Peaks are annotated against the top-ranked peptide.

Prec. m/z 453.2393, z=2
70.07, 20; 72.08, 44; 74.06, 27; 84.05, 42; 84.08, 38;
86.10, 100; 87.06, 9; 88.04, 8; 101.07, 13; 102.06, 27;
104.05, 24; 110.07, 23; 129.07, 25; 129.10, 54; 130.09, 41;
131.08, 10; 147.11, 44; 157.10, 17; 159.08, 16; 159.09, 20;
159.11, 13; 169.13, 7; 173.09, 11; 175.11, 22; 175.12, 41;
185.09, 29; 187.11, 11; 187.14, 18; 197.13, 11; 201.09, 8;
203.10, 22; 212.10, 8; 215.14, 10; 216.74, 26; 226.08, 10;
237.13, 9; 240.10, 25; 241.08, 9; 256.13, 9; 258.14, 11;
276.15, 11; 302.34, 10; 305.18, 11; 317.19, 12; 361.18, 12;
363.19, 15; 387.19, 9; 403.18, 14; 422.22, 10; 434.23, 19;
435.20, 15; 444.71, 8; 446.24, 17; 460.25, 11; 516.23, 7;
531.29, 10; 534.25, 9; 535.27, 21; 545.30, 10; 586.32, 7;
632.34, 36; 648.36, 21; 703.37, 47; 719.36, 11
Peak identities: 72.08 is imm V, 74.06 is a1, 84.05 is imm E-H2O, 102.06 is imm E, 175.11 is a2, 175.12 is y1, 185.09 is b2-H2O, 203.10 is b2, 256.13 is b3-H2O, 258.14 is internal-ASV, 317.19 is y3, 387.19 is internal-ASVE, 446.24 is y4, 460.25 is b5, 545.30 is y5, 632.34 is y6, 703.37 is y7
Assignment: TTASVEAAR
Assignment confidence: 99%
Chemical formula: C36H64N12O15; Calculated monoisotopic mass: 904.4614 Da; Backbone bonds with an ion: 6 of 8; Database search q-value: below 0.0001; Measured neutral mass: 904.464 Da; Order not shown by the fragments: none

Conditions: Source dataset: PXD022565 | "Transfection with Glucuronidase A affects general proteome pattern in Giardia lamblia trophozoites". The specimen is from Giardia duodenalis assemblage B. Sample conditions: strain: WBC6; material: trophozoites; genotype: wild type (untransfected); medium: modified TYI-S-33. The digest was prepared with trypsin. Note that the data were acquired on Q Exactive HF with HCD fragmentation.